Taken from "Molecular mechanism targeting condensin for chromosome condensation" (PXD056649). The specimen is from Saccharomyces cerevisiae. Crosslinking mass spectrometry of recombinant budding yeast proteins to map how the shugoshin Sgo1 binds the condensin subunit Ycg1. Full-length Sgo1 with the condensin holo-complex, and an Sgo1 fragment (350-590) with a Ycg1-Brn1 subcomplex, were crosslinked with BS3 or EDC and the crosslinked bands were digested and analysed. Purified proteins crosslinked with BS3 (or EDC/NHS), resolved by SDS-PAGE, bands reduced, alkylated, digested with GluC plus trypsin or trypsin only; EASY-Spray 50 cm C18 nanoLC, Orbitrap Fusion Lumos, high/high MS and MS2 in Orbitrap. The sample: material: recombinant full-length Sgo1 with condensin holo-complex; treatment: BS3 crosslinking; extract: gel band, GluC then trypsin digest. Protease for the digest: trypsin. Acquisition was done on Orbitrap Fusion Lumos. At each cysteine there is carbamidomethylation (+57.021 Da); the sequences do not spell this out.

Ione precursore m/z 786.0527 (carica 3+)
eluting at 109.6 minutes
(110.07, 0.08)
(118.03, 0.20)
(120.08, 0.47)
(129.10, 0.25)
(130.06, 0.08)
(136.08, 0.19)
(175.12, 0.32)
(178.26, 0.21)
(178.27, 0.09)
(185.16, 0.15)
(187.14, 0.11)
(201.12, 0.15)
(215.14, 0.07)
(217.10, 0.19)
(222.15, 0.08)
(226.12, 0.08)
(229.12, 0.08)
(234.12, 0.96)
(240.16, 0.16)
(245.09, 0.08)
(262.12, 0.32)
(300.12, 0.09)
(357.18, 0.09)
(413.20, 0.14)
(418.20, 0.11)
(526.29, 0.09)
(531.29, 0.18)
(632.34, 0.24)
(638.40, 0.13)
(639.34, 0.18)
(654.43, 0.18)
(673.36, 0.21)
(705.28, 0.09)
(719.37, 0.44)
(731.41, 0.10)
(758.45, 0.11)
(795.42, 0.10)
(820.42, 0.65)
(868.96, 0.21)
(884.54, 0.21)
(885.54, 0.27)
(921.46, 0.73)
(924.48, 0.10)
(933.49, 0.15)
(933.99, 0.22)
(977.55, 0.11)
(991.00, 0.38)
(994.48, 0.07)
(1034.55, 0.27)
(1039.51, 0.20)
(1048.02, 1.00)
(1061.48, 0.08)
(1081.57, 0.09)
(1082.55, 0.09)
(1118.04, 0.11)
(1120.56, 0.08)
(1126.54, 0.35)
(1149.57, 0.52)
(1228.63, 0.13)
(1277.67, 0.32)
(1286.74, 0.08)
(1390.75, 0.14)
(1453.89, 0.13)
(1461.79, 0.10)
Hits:
- NFNDEFQAIKDLTTSTLQDR (prob. 99%)
Modified residues: none | Precursor error: +0.8 ppm | Backbone bonds with an ion: 17 of 19 | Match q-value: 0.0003 | From protein: Clustered mitochondria protein 1 (CLU1, Q03690) | Taxon: Saccharomyces cerevisiae | Precursor neutral mass: 2355.136 Da | Order not fixed by the main ion series: N1-F2, Q18-D19
What each peak is:
* 120.08 = F immonium
* 175.12 = y1+
* 187.14 = int LT-CO
* 201.12 = int DL-CO
* 215.14 = int LT
* 229.12 = int DL
* 234.12 = a2+
* 245.09 = b2-NH3+
* 262.12 = b2+
* 418.20 = y3+
* 531.29 = y4+
* 632.34 = y5+
* 639.34 = y11++
* 719.37 = y6+
* 731.41 = y13++
* 795.42 = y14++
* 820.42 = y7+
* 868.96 = y15++
* 921.46 = y8+
* 924.48 = y16-H2O++
* 933.49 = y16++
* 933.99 = y16++ isotope
* 991.00 = y17++
* 1034.55 = y9+
* 1039.51 = y18-NH3++
* 1048.02 = y18++
* 1061.48 = b9-H2O+
* 1149.57 = y10+
* 1277.67 = y11+
* 1390.75 = y12+
* 1461.79 = y13+